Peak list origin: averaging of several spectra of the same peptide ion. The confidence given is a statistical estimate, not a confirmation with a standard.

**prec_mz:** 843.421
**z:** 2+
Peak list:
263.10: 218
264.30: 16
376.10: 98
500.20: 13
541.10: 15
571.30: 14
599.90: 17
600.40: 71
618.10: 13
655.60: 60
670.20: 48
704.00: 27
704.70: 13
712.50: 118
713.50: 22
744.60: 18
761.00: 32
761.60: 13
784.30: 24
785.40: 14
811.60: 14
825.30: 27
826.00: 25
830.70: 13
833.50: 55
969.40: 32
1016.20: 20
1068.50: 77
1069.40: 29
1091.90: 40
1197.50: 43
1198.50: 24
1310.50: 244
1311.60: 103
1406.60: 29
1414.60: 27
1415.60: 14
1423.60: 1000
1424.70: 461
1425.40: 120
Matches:
1. DRPMAVNGQVEILPM(+15.99) 99%
Formula: C71H120N20O23S2
Share of listed intensity explained: 81%
Bonds covered: 10 of 14
Protein match: Dihydrolipoyllysine-residue succinyltransferase component of 2-oxoglutarate dehydrogenase complex (sucB, P0AFG6)
Protein positions: 353-367
Protein's organism: Escherichia coli
Order not shown by the fragments: D1-R2, P3-M4, A5-V6, G8-Q9
Fragment ions:
  263.10 y(2)
  376.10 y(3)
  500.20 b(4)
  670.20 b(6)
  712.50 b(13)^2
  761.00 b(14)^2
  784.30 b(7)
  785.40 b(7) M+1
  969.40 b(9)
  1068.50 b(10)
  1069.40 b(10) M+1
  1197.50 b(11)
  1198.50 b(11) M+1
  1310.50 b(12)
  1311.60 b(12) M+1
  1406.60 b(13)-NH3
  1414.60 y(13)
  1415.60 y(13) M+1
  1423.60 b(13)
  1424.70 b(13) M+1

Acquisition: Taxon: Escherichia coli. Fragmentation mode: CID. Fragment tolerance: 0.5 m/z.